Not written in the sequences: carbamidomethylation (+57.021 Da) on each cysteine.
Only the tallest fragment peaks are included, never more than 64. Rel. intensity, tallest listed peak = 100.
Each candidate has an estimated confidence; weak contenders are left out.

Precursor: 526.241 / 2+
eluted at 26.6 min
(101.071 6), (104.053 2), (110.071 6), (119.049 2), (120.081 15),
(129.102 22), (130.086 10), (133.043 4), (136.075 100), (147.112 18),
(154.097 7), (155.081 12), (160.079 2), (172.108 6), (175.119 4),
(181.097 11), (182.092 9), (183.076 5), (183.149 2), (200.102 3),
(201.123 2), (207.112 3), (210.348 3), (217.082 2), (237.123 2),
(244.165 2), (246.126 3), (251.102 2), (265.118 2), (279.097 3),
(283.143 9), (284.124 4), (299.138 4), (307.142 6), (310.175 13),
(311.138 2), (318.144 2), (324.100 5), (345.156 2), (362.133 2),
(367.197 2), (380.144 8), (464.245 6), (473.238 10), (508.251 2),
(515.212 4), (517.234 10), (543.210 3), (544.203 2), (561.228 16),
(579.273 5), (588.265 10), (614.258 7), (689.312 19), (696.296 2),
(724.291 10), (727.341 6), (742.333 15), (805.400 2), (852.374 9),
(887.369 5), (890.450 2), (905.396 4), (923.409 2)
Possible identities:
  QAYTDYYK [secure]
Modifications: none; Matched intensity: 65%; Order not shown by the fragments: none
Fragment matches: 136.08 imm. Y, 129.10 y_1-H2O, 689.31 y_5, 147.11 y_1, 561.23 b_5-H2O, 310.18 y_2, 130.09 y_1-NH3, 517.23 parent-H2O^2, 724.29 b_6-H2O, 473.24 y_3, 588.27 y_4, 852.37 y_6, 182.09 b_2-H2O, 380.14 internal YTD, 172.11 a_2, 101.07 a_1, 183.08 b_2-NH3, 905.40 y_7-H2O, 543.21 internal YTDY, 200.10 b_2, 279.10 internal DY, 923.41 y_7, 265.12 internal YT, 217.08 internal TD, 237.12 internal YT-CO, 362.13 internal YTD-H2O, 251.10 internal DY-CO, 345.16 y_5^2

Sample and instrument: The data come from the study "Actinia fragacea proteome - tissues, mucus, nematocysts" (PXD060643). The sample was taken from Actinia fragacea. Experimental condition: material: nematocysts; extract: SDT buffer protein extract, trypsin digest. The peptides result from digestion with trypsin. Spectra from Q Exactive HF.